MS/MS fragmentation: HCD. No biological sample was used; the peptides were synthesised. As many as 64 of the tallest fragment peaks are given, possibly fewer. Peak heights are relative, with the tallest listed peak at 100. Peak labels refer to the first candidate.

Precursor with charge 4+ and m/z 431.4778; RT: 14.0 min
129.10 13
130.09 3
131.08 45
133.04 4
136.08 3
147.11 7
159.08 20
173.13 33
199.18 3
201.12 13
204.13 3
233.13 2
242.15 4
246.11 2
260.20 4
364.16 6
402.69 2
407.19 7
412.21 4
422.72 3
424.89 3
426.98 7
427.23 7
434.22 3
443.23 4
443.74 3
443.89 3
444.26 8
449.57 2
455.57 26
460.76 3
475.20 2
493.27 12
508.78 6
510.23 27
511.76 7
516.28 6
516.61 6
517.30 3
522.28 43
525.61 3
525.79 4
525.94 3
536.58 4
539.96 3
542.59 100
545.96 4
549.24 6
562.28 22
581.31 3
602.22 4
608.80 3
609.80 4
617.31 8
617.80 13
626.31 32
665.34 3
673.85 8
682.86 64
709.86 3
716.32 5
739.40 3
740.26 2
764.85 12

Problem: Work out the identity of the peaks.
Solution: 147.11 = y1 +K, 434.22 = y4 +TGE, 443.23 = y8^2, 511.76 = y9^2 +H, 562.28 = y10^2 +T, 626.31 = y11^2 +Q, 682.86 = y12^2 +L, 455.57 = y12^3, 739.40 = y13^2 +L, 493.27 = y13^3, 522.28 = y14^3 +S, 545.96 = y15^3 +A, 159.08 = b2 +SA, 246.11 = b3 +S, 129.10 = y1-H2O, 130.09 = y1-NH3, 617.31 = y11-H2O^2, 617.80 = y11-NH3^2, 673.85 = y12-H2O^2, 131.08 = a2, 426.98 = precursor-H2O^4, 427.23 = precursor-NH3^4, 173.13 = SL-CO internal, 201.12 = SL internal, 242.15 = LQ internal

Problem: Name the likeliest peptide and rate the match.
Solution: SASLLQTHGRTHTGEK
Conf.: 0.99

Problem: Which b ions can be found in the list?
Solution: b2 and b3.

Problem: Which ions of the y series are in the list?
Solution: y1, y4, y8, y9, y10, y11, y12, y13, y14 and y15.